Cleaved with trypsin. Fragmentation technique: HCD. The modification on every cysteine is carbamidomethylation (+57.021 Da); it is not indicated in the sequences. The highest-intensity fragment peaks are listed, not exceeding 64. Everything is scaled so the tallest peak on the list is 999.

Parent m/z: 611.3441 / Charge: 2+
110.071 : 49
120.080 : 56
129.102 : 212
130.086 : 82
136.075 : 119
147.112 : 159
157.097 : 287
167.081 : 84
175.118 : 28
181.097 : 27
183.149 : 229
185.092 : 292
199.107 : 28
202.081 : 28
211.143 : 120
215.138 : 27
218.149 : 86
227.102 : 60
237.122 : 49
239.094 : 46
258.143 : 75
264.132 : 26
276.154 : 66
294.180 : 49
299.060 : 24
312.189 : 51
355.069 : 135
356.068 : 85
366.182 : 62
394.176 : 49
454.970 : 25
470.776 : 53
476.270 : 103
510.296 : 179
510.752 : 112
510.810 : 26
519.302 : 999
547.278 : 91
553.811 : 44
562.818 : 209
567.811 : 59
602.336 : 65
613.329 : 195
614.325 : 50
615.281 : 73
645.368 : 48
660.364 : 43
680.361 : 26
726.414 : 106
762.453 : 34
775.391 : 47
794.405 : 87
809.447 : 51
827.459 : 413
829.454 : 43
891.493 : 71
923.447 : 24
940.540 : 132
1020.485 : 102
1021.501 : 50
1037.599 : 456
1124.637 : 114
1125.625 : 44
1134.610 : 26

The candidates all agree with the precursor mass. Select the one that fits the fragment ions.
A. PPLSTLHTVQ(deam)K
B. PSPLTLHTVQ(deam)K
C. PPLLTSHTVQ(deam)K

B.

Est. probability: 99%
Peak annotations: 519.302 (y9++), 1037.599 (y9), 827.459 (y7), 185.092 (b2), 157.097 (a2), 183.149 (internal PL-CO), 129.102 (y1-H2O), 562.818 (y10++), 613.329 (y5), 510.296 (y9-H2O++), 147.112 (y1), 940.540 (y8), 211.143 (internal PL), 1124.637 (y10), 726.414 (y6), 476.270 (y4), 167.081 (b2-H2O), 130.086 (y1-NH3), 258.143 (y2-H2O), 276.154 (y2), 602.336 (p-H2O++), 470.776 (y8++), 809.447 (y7-H2O), 312.189 (internal PLT), 294.180 (internal PLT-H2O), 110.071 (imm H), 553.811 (y10-H2O++), 829.454 (b8-H2O), 215.138 (internal LT), 264.132 (b3-H2O)